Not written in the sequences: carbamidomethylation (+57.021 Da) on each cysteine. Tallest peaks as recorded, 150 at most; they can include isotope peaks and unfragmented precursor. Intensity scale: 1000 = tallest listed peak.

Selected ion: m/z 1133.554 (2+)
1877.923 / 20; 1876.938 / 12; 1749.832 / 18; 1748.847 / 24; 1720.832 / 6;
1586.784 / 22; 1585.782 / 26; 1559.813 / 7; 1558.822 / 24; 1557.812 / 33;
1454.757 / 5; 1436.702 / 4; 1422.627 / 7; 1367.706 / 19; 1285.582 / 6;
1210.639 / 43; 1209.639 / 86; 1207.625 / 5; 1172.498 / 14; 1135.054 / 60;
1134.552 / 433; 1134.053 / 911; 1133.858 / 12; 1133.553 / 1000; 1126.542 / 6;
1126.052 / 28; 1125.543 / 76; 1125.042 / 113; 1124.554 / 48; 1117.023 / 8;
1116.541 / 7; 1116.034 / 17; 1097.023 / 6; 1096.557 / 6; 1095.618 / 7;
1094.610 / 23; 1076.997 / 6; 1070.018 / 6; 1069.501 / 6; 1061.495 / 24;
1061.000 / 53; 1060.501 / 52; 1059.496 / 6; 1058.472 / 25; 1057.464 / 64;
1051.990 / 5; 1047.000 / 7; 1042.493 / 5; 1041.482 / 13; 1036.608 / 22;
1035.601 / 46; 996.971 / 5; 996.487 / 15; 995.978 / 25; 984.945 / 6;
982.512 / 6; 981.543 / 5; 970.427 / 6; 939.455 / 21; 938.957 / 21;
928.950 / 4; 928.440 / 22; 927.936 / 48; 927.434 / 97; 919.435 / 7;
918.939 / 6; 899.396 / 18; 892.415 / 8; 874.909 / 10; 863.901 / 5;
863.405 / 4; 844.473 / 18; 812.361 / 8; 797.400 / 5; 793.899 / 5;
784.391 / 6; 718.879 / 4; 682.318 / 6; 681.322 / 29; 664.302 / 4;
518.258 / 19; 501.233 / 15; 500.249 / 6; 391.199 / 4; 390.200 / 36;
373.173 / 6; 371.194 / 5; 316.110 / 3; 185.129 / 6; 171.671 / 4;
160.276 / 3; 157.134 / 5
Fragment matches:
mz,ion
390.200,y3
518.258,y4
681.322,y5
812.361,y6
899.396,y7
970.427,y8
1057.464,y9
1172.498,y10
1285.582,y11
1422.627,y12
863.405,y14^2
927.434,y16^2
984.945,y17^2
1041.482,y18^2
1076.997,y19^2
185.129,b2
844.473,b8
1094.610,b10
1209.639,b11
1367.706,b13
1454.757,b14
1585.782,b15
1748.847,b16
938.957,b17^2
995.978,b18^2
1060.501,b19^2
373.173,y3-NH3
500.249,y4-H2O
501.233,y4-NH3
664.302,y5-NH3
718.879,b14-H2O^2
784.391,b15-H2O^2
1051.990,b19-NH3^2
157.134,a2
1124.554,p-H2O^2
1125.042,p-NH3^2
1133.553,p^2
371.194,internal AIDA
391.199,y3 iso1
863.901,y14^2 iso1
927.936,y16^2 iso1
928.440,y16^2 iso2
928.950,y16^2 iso3
939.455,b17^2 iso1
996.487,b18^2 iso1
1058.472,y9 iso1
1061.000,b19^2 iso1
1061.495,b19^2 iso2
1095.618,b10 iso1
1125.543,p-NH3^2 iso1
1126.052,p-NH3^2 iso2
1134.053,p^2 iso1
1134.552,p^2 iso2
1135.054,p^2 iso3
1210.639,b11 iso1
1586.784,b15 iso1
Possible sequences: {"IAIDAGFRHIDSASMYQNEK": "firm"}
Chemical formula: C98H152N28O32S
Intensity explained: 91%
Bond coverage: 17 of 19
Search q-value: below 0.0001
Protein: Estradiol 17 beta-dehydrogenase 5 (Akr1c6, P70694)
Residues: 40-59
Organism: Mus musculus
Neutral mass: 2265.093 Da

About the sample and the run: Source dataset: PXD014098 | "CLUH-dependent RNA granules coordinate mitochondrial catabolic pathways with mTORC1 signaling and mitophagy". The sample was sourced from Mus musculus. Recorded for this sample: material: primary hepatocytes; genotype: liver-specific Cluh knockout. Protein digestion was performed with trypsin. The peptide ions were fragmented by HCD; the mass spectrometer was Q Exactive.